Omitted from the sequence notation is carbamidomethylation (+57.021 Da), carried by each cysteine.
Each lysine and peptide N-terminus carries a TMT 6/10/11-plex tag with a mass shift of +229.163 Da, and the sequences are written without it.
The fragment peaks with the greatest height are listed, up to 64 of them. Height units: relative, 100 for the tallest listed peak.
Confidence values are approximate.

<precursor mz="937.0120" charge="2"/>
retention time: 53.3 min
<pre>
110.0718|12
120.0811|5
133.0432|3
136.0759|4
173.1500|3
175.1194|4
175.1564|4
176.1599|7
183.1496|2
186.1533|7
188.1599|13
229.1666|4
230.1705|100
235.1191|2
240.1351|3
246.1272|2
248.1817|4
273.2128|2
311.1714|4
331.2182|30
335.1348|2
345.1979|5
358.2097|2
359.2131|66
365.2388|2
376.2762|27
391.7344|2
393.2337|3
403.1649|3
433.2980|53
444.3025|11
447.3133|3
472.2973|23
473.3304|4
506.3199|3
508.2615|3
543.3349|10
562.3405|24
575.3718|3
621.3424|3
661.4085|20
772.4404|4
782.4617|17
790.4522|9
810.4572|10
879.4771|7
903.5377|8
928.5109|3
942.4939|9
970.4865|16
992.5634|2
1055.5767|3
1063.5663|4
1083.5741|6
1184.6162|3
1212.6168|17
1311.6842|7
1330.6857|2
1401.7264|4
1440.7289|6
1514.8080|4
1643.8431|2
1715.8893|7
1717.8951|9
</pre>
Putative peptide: EIAD[-18.0106]GLCLEVEGK
Assignment confidence: 85%
Mods: dehydration on D4
Molecular formula: C76[13C]8H139N17[15N]2O26S
Calculated mass: 1872.0068 Da
Matched intensity: 77%
Backbone bonds with an ion: 10 of 12
Source protein: Translationally-controlled tumor protein (Tpt1, P63028)
Taxon: Mus musculus
What each peak is:
- y1, 376.2762
- y2, 433.2980
- y3, 562.3405
- y4, 661.4085
- y5, 790.4522
- y6, 903.5377
- y7, 1063.5663
- y10, 1330.6857
- y11, 1401.7264
- y12, 1514.8080
- b1, 359.2131
- b2, 472.2973
- b3, 543.3349
- b6, 810.4572
- b7, 970.4865
- b8, 1083.5741
- b9, 1212.6168
- b10, 1311.6842
- b11, 1440.7289
- y5-H2O, 772.4404
- a1, 331.2182
- a2, 444.3025
- a6, 782.4617
- a7, 942.4939
- a8, 1055.5767
- a9, 1184.6162
- int. CLE, 403.1649
- immonium C(cam), 133.0432
- intact tag, 230.1705

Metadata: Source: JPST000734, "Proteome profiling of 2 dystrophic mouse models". Origin (species): Mus musculus. Sample details: strain: C57BL/6 background; material: tibialis anterior muscle; health: mixed: healthy and Duchenne muscular dystrophy models; time: 16 weeks of age; multiplexed genotypes: wild type, mdx, mdx52 (3 mice each); fraction: IEF fraction 33. Protease: trypsin. The peptide ions were fragmented by HCD; the mass spectrometer was Q Exactive.